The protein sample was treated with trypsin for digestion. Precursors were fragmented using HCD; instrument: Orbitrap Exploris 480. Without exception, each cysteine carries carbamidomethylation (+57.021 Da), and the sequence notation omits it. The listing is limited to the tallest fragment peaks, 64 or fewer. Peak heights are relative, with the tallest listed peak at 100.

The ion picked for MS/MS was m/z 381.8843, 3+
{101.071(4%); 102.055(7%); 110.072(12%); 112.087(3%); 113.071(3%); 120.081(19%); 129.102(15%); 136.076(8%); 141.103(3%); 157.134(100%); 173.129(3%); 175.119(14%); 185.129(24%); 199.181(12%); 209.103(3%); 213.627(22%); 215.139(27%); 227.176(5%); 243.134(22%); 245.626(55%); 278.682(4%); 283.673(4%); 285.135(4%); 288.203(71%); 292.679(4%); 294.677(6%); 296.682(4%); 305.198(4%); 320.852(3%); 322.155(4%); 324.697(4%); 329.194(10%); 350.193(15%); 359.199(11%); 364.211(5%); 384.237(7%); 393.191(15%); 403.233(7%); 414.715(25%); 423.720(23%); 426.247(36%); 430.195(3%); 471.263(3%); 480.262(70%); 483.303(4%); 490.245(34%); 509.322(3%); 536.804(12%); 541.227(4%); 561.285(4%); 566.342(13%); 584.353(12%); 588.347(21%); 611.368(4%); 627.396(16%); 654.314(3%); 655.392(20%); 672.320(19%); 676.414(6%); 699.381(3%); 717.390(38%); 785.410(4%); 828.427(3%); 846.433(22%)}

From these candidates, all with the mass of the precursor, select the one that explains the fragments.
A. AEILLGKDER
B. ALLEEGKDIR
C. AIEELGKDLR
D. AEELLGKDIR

Option B: ALLEEGKDIR.

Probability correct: 0.99
Peaks accounted for:
- y1 +R, 175.119
- y2 +I, 288.203
- y3 +D, 403.233
- y5 +GK, 588.347
- y5 2+, 294.677
- y6 +E, 717.390
- y6 2+, 359.199
- y7 +E, 846.433
- y7 2+, 423.720
- y8 2+ +L, 480.262
- y9 2+ +L, 536.804
- b2 +AL, 185.129
- y6-H2O, 699.381
- y6-H2O 2+, 350.193
- y7-H2O, 828.427
- y7-H2O 2+, 414.715
- a2, 157.134
- internal-LL-CO, 199.181
- internal-LE-CO, 215.139
- internal-LL, 227.176
- internal-LE, 243.134
- internal-EGKD, 430.195
- immonium E, 102.055
- immonium R-NH3, 112.087
Likely interfering peptide: GGLRVTAPAM[Oxidation]R/3 at m/z 382.21, with y2 322.155, b4 384.237, y3 393.191, b5 483.303, y4 490.245, y5 561.285, b6 584.353, b7 655.392